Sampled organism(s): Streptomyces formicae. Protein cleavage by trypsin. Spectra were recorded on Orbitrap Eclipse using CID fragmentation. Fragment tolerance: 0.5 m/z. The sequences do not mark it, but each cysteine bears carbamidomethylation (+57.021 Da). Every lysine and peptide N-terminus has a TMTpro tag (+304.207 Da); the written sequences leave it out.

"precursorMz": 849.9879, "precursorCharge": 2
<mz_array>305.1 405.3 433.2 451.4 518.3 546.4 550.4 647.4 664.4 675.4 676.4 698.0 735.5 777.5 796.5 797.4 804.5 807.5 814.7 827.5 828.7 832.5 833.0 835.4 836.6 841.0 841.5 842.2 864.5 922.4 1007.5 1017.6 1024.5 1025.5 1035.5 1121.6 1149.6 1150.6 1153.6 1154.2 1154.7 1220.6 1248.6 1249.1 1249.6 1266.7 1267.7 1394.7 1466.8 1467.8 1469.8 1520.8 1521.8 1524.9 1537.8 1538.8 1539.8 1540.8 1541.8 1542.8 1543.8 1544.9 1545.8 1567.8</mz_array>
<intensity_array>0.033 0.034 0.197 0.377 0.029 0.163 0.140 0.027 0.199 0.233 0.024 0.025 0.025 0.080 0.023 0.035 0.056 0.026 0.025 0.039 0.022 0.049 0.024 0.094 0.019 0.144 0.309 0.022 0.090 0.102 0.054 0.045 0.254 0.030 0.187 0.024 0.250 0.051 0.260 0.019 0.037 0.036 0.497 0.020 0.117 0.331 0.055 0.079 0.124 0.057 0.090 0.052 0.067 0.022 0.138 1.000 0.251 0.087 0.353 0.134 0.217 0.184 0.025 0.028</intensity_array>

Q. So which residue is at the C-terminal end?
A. Lysine (K)

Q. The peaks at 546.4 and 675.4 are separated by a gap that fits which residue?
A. Between the peaks lies a gap of 129.0, matching glutamate (E), for which the residue mass is 129.0.

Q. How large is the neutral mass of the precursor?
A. It comes to 1697.961 Da, via (m/z − 1.00728) × 2.

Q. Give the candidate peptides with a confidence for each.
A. QIECSLNVK [confident]

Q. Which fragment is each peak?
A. {"405.3": "a(1)+", "433.2": "b(1)+", "451.4": "y(1)+", "518.3": "a(2)+", "546.4": "b(2)+", "550.4": "y(2)+", "664.4": "y(3)+", "675.4": "b(3)+", "676.4": "b(3)+ isotope", "777.5": "y(4)+", "807.5": "a(4)+", "835.4": "b(4)+", "841.0": "precursor-H2O++", "864.5": "y(5)+", "922.4": "b(5)+", "1017.6": "b(6)-H2O+", "1024.5": "y(6)+", "1025.5": "y(6)+ isotope", "1035.5": "b(6)+", "1121.6": "a(7)+", "1149.6": "b(7)+", "1150.6": "b(7)+ isotope", "1153.6": "y(7)+", "1220.6": "a(8)+", "1248.6": "b(8)+", "1266.7": "y(8)+", "1267.7": "y(8)+ isotope"}

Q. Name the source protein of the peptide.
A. Streptogrisin-C (Serine protease C) (SGPC) (KY5_0717, A0A291Q2M1), residues 251 to 259.

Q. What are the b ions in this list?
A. b1, b2, b3, b4, b5, b6, b7 and b8.